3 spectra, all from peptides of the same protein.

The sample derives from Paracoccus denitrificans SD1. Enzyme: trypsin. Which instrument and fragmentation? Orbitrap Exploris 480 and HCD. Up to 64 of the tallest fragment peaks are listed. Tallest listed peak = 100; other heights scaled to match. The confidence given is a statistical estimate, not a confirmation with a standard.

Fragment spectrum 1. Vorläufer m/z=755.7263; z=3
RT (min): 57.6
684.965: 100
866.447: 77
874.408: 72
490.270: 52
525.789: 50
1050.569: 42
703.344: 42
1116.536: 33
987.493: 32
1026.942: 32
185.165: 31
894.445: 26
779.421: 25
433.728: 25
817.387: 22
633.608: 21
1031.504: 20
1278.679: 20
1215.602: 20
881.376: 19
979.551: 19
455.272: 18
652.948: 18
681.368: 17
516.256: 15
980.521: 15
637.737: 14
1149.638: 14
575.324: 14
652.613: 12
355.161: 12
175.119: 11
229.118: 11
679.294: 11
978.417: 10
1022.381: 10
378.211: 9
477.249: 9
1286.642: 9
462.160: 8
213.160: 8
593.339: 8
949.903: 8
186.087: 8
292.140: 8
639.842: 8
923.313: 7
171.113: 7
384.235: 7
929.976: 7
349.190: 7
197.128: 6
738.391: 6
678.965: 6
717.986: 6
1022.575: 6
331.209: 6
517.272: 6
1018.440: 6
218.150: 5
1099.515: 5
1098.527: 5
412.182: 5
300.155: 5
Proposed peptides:
- RVQAPEGQLAVEIGNPEQMAK (very strong, 99%)
Matched peaks:
- 171.113: internal-AV
- 186.087: internal-GQ
- 218.150: y2
- 229.118: internal-VE
- 300.155: internal-AVE
- 349.190: y3
- 355.161: internal-PEQ
- 384.235: b3
- 412.182: internal-PEGQ
- 433.728: b8++
- 455.272: b4
- 477.249: y4
- 490.270: b9++
- 517.272: b10-NH3++
- 525.789: b10++
- 575.324: b11++
- 639.842: b12++
- 681.368: b6
- 703.344: y6
- 738.391: b7
- 817.387: y7
- 866.447: b8
- 874.408: y8
- 987.493: y9
- 1022.575: a10
- 1050.569: b10
- 1098.527: y10-H2O
- 1099.515: y10-NH3
- 1116.536: y10
- 1149.638: b11
- 1215.602: y11
- 1278.679: b12
- 1286.642: y12

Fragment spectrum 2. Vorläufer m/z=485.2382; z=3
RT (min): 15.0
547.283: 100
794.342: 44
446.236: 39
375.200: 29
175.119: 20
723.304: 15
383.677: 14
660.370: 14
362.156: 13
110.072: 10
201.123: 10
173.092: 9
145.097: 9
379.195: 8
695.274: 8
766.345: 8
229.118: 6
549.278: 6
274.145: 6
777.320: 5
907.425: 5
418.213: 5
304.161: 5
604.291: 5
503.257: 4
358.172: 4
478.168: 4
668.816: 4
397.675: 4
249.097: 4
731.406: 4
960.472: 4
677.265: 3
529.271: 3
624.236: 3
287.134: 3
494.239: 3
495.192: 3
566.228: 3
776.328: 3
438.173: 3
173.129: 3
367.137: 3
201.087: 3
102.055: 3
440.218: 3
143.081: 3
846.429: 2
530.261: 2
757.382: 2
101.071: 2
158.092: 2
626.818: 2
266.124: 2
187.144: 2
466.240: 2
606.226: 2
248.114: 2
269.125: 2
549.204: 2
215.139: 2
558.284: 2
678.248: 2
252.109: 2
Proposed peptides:
- VEQHNDAITAAER (very strong, 99%)
Matched peaks:
- 101.071: imm(Q)
- 102.055: imm(E)
- 110.072: imm(H)
- 143.081: internal-AA
- 145.097: internal-TA-CO
- 158.092: y1-NH3
- 173.092: internal-TA
- 175.119: y1
- 187.144: internal-IT-CO
- 201.087: internal-AE
- 201.123: a2
- 215.139: internal-IT
- 229.118: b2
- 252.109: internal-HN
- 266.124: internal-QH
- 274.145: y5++
- 287.134: y2-NH3
- 304.161: y2
- 358.172: y3-NH3
- 362.156: b6++
- 367.137: internal-HND
- 375.200: y3
- 397.675: b7++
- 438.173: internal-HNDA
- 446.236: y4
- 466.240: a4
- 494.239: b4
- 495.192: internal-QHND
- 529.271: y5-H2O
- 530.261: y5-NH3
- 547.283: y5
- 604.291: y11-H2O++
- 660.370: y6
- 668.816: y12-H2O++
- 723.304: b6
- 731.406: y7
- 766.345: a7
- 776.328: b7-H2O
- 777.320: b7-NH3
- 794.342: b7
- 846.429: y8
- 907.425: b8
- 960.472: y9

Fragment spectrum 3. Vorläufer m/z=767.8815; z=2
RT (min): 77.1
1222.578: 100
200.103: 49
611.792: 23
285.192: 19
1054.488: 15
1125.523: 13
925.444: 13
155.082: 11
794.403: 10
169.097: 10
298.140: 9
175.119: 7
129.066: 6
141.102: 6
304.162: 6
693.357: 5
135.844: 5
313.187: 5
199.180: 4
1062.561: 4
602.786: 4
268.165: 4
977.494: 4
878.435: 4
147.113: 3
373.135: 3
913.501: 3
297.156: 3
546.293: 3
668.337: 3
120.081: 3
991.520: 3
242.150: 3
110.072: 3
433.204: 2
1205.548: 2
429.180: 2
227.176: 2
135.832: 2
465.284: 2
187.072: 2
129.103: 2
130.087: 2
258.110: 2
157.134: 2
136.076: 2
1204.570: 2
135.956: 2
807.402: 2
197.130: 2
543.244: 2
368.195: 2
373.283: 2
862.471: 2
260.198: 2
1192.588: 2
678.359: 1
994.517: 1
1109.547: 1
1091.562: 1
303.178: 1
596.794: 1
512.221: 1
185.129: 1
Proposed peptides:
- AGALPAEMTFLEER (very strong, 99%)
Matched peaks:
- 120.081: imm(F)
- 129.066: b2
- 141.102: internal-PA-CO
- 157.134: internal-AL-CO
- 169.097: internal-PA
- 175.119: y1
- 185.129: internal-AL
- 200.103: b3
- 242.150: internal-GAL
- 285.192: a4
- 298.140: internal-PAE
- 304.162: y2
- 313.187: b4
- 429.180: internal-PAEM
- 433.204: y3
- 546.293: y4
- 602.786: y10-H2O++
- 611.792: y10++
- 668.337: y11++
- 693.357: y5
- 794.403: y6
- 925.444: y7
- 1054.488: y8
- 1125.523: y9
- 1204.570: y10-H2O
- 1205.548: y10-NH3
- 1222.578: y10

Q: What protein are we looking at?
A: Protein translocase subunit SecD (secD, A1B1X3).

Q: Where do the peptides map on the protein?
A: VEQHNDAITAAER (32-44), RVQAPEGQLAVEIGNPEQMAK (117-137), AGALPAEMTFLEER (366-379).

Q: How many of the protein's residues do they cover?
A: 9% (48 of 554 residues).